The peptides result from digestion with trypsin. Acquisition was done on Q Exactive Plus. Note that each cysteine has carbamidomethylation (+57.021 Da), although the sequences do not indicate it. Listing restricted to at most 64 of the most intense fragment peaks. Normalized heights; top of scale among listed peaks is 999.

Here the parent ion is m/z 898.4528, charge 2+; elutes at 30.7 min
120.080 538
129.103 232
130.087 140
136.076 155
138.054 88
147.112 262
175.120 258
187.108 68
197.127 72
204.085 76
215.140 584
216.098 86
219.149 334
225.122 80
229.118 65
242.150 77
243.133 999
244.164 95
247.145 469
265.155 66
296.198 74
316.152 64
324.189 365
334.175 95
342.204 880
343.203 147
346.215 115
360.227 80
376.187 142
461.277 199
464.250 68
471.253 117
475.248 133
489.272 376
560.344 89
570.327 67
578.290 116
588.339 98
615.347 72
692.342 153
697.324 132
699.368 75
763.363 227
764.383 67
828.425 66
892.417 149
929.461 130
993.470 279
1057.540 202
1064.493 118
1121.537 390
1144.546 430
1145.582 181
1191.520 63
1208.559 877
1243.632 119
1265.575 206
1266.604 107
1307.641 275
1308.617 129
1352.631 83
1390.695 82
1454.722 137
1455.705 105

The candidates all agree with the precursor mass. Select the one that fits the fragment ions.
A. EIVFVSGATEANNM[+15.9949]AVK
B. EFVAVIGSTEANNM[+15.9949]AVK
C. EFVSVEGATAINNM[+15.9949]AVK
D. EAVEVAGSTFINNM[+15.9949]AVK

EIVFVSGATEANNM[+15.9949]AVK, labeled A. Looking at matched b and y ions, we get 16 for A, 8 for B, 5 for C and 4 for D.

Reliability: near certain, 99%
Interpreted peaks:
120.080: F immonium
129.103: y1-H2O
130.087: y1-NH3
147.112: y1
187.108: int VS
215.140: a2
216.098: int SGA
219.149: int VF-CO
225.122: b2-H2O
243.133: b2
247.145: int VF
324.189: b3-H2O
334.175: int FVS
342.204: b3
346.215: int VFV
360.227: int IVF
461.277: a4
464.250: y4
471.253: b4-H2O
489.272: b4
560.344: a5
570.327: b5-H2O
578.290: y5
588.339: b5
692.342: y6
763.363: y7
828.425: y8-CH4SO
892.417: y8
993.470: y9
1064.493: y10
1121.537: y11
1191.520: y12-NH3
1208.559: y12
1243.632: y13-CH4SO
1307.641: y13
1390.695: y14-CH4SO
1454.722: y14